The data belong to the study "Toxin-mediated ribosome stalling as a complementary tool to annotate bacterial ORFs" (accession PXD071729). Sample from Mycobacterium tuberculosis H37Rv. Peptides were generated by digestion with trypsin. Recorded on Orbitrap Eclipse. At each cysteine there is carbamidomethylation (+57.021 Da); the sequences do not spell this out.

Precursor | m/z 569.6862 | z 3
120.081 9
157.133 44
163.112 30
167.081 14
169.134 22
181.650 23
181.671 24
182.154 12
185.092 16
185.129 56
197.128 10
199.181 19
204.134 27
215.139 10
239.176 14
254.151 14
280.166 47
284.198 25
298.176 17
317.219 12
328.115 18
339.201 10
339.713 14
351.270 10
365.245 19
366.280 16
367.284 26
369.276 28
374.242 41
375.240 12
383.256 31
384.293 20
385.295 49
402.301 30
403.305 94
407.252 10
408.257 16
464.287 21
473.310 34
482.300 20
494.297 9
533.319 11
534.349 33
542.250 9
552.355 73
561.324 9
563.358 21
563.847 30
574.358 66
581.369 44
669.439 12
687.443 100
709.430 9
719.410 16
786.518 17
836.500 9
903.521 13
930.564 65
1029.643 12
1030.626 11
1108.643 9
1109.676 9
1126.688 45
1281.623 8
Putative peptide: LAVPSLPVGSVLTVGLGK
Estimated probability: 99%
Formula: C79H139N19O22
Theoretical neutral mass: 1706.0342 Da
Precursor error: +1.5 ppm
Matched intensity: 50%
From protein: Probable cytosol aminopeptidase (pepA, P9WHT3)
Position in protein: 79-96
Organism: Mycobacterium tuberculosis
Measured neutral mass: 1706.037 Da
Order taken from the database: L1-A2, P4-L6, G9-S10, G17-K18
Peak labels:
204.134	y2+
317.219	y3+
374.242	y4+
473.310	y5+
574.358	y6+
687.443	y7+
786.518	y8+
930.564	y10+
1029.643	y11+
1126.688	y12+
563.847	y12++
185.129	b2+
284.198	b3+
581.369	b6+
563.358	b6-H2O+
157.133	a2+
167.081	PS-H2O internal
169.134	VP-CO internal
185.092	PS internal
197.128	VP internal
215.139	LT internal
254.151	PVG internal
280.166	PSL-H2O internal
298.176	PSL internal
494.297	PSLPV internal